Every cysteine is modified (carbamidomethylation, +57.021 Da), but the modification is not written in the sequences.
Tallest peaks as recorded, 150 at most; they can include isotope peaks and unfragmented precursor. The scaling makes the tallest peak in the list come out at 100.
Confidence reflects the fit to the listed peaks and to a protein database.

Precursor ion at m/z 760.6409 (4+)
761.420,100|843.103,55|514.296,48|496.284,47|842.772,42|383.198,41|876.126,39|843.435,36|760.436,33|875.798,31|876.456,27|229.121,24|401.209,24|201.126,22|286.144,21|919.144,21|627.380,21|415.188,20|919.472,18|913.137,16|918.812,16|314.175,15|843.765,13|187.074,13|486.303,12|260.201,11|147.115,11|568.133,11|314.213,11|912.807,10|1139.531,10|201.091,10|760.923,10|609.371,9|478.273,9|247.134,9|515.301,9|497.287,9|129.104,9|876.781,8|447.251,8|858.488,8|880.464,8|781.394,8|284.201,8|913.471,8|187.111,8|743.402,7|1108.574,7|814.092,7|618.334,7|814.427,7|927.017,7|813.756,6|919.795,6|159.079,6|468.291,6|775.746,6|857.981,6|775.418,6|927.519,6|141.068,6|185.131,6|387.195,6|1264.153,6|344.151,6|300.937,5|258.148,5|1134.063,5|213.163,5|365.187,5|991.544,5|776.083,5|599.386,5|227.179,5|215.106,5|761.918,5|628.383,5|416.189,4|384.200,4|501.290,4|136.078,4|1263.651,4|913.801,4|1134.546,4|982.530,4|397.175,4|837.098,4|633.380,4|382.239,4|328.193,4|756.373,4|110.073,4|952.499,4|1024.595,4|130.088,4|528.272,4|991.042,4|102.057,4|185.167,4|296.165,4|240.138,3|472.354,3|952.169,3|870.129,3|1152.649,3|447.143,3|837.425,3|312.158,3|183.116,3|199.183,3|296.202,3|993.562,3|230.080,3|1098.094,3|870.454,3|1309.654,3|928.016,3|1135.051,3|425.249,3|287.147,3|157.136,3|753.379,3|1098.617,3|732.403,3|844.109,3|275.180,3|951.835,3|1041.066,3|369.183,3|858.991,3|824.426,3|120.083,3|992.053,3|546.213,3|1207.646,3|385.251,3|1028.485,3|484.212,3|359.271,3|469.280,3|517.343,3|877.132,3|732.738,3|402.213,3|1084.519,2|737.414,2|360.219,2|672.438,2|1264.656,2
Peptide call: ADVEVSDEDVQHELAHLQSHQAELVLK
Confidence: 0.99
Modified residues: none
Monoisotopic mass: 3038.4945 Da
Mass error: +13.1 ppm
Explained intensity: 43%
Protein: Trigger factor (tig, A0A1D2L5E3)
Position in protein: 129-155
Neutral mass: 3038.534 Da
Ion assignments: 102.057 [imm. E], 110.073 [imm. H], 129.104 [y1-H2O], 130.088 [y1-NH3], 147.115 [y1], 159.079 [a2], 187.074 [b2], 258.148 [a3], 260.201 [y2], 286.144 [b3], 287.147 [b3 M+1], 296.165 [internal ELA-H2O], 314.175 [internal ELA], 328.193 [internal VEV], 344.151 [internal DVE], 359.271 [y3], 387.195 [a4], 397.175 [b4-H2O], 415.188 [b4], 416.189 [b4 M+1], 447.143 [internal SDED], 469.280 [y8²⁺], 472.354 [y4], 633.380 [y11²⁺], 672.438 [y6], 732.403 [y19³⁺], 732.738 [y19³⁺ M+1], 737.414 [y13²⁺], 756.373 [precursor-NH3⁴⁺], 775.418 [y20³⁺], 775.746 [y20³⁺ M+1], 776.083 [y20³⁺ M+2], 813.756 [y21³⁺], 814.092 [y21³⁺ M+1], 814.427 [y21³⁺ M+2], 842.772 [y22³⁺], 843.103 [y22³⁺ M+1], 843.435 [y22³⁺ M+2], 843.765 [y22³⁺ M+3], 858.488 [y15²⁺], 858.991 [y15²⁺ M+1], 875.798 [y23³⁺], 876.126 [y23³⁺ M+1], 876.456 [y23³⁺ M+2], 918.812 [y24³⁺], 919.144 [y24³⁺ M+1], 919.472 [y24³⁺ M+2], 927.017 [y16²⁺], 927.519 [y16²⁺ M+1], 928.016 [y16²⁺ M+2], 951.835 [y25³⁺], 952.169 [y25³⁺ M+1], 952.499 [y25³⁺ M+2], 982.530 [y17-NH3²⁺], 991.042 [y17²⁺], 991.544 [y17²⁺ M+1], 992.053 [y17²⁺ M+2], 1024.595 [y9], 1098.094 [y19²⁺], 1152.649 [y10], 1263.651 [y22²⁺], 1264.153 [y22²⁺ M+1], 1264.656 [y22²⁺ M+2]

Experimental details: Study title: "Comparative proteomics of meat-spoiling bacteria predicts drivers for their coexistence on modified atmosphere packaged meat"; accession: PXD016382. The peptides come from proteins digested with trypsin. Spectra were recorded on Q Exactive HF-X using HCD fragmentation.